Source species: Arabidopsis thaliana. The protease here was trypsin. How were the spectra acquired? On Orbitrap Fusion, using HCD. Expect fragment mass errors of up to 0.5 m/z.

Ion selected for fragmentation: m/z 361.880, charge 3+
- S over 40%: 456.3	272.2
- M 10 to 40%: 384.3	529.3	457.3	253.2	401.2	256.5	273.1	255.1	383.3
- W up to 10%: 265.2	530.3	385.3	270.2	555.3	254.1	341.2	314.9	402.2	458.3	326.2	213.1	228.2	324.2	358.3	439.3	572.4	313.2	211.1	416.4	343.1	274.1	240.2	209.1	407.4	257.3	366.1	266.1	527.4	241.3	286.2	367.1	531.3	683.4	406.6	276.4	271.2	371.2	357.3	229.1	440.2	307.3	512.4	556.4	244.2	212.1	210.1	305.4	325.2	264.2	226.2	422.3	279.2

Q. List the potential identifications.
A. {"LRADVKEPR": "firm"}

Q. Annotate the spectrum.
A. 253.2: b_2-NH3; 255.1: y_2-NH3; 265.2: y_4++; 270.2: b_2; 272.2: y_2; 313.2: a_3; 341.2: b_3; 401.2: y_3; 402.2: y_3 iso1; 456.3: b_4; 457.3: b_4 iso1; 529.3: y_4; 530.3: y_4 iso1; 555.3: b_5; 556.4: b_5 iso1; 683.4: b_6